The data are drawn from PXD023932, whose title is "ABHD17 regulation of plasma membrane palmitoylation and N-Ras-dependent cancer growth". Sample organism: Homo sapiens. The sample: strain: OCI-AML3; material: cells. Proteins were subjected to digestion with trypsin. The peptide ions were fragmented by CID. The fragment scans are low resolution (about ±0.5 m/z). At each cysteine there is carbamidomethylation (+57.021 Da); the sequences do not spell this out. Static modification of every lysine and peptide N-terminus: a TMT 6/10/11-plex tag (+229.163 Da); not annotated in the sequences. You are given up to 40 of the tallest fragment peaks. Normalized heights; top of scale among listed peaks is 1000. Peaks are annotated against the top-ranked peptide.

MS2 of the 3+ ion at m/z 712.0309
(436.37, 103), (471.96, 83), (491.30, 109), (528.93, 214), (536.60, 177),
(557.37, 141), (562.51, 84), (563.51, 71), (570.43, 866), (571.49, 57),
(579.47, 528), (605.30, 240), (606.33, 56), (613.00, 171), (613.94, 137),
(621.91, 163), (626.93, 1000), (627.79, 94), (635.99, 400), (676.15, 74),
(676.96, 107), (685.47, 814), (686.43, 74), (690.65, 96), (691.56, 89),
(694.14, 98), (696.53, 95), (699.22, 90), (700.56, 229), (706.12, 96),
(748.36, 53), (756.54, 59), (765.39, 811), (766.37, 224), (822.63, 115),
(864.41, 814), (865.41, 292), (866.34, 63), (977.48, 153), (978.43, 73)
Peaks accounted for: b6++ 436.37; b7++ 471.96; y2 or b2 491.30; b8++ 528.93; b9-H2O++ 570.43; b9++ 579.47; y3 605.30; y3 isotope 606.33; b10-H2O++ 626.93; b10++ 635.99; b11++ 685.47; b4 699.22; precursor-H2O+++ 706.12; y4-NH3 748.36; y4 765.39; y4 isotope 766.37; y13++ or b13++ 822.63; y5 864.41; y5 isotope 865.41; y6 977.48; y6 isotope 978.43
Possible identities:
#1 FNAHGDANTIVCNS(+27.99)K (confidence 90%)
Modifications: formylation on S14; Elemental formula: C85[13C]8H146N24[15N]2O29S; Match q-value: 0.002; Protein: Galectin-1 (LGALS1, P09382); Position in protein: 50-64; Taxon: Homo sapiens; Observed mass: 2133.071 Da; Order not fixed by the main ion series: F1-H4, G5-D6, N13-K15